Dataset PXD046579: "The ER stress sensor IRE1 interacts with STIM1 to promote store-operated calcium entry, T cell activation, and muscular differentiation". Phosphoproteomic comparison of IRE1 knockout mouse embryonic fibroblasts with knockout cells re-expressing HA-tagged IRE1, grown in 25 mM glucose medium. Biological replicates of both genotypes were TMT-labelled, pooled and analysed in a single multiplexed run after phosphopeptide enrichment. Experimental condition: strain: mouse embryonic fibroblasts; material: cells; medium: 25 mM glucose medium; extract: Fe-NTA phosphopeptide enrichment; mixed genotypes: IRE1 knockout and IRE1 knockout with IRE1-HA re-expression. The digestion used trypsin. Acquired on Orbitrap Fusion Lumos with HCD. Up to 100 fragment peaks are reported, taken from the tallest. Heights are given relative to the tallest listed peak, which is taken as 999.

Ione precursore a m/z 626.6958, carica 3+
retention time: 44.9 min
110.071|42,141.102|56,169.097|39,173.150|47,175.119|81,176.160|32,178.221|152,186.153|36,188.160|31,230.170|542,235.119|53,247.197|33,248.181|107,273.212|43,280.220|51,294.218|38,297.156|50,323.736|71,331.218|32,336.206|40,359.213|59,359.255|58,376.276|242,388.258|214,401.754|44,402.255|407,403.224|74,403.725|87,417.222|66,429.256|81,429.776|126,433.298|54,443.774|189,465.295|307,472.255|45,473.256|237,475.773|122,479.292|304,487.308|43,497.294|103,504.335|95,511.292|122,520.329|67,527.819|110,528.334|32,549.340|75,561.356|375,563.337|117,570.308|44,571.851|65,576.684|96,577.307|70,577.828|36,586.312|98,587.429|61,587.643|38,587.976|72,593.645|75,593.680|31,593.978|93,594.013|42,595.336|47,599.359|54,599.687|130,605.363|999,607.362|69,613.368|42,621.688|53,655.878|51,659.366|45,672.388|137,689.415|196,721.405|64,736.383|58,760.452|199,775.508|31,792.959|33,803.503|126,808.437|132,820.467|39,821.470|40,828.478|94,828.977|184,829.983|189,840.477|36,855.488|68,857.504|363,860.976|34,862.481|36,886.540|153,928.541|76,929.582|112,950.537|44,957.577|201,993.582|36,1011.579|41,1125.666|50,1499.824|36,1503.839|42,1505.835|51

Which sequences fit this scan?
* [+229.1629]-K[+229.1629]SEM[+15.9949]APAQGQK[+229.1629]: 99%

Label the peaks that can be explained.
230.17 (intact tag), 294.22 (b1^2), 297.16 (PAQ internal), 376.28 (y1), 402.26 (b3^2), 429.26 (y6^2), 475.77 (b4^2), 487.31 (y2-NH3), 504.34 (y2), 511.29 (b5^2), 561.36 (y3), 587.43 (b1), 595.34 (b7^2), 605.36 (p-CH4SO^3), 659.37 (b8^2), 672.39 (y4-NH3), 689.42 (y4), 760.45 (y5), 775.51 (a3), 803.50 (b3), 840.48 (y6-NH3), 857.50 (y6), 886.54 (b4-CH4SO), 928.54 (y7), 950.54 (b4), 957.58 (b5-CH4SO), 1011.58 (y8-CH4SO), 1125.67 (b7-CH4SO)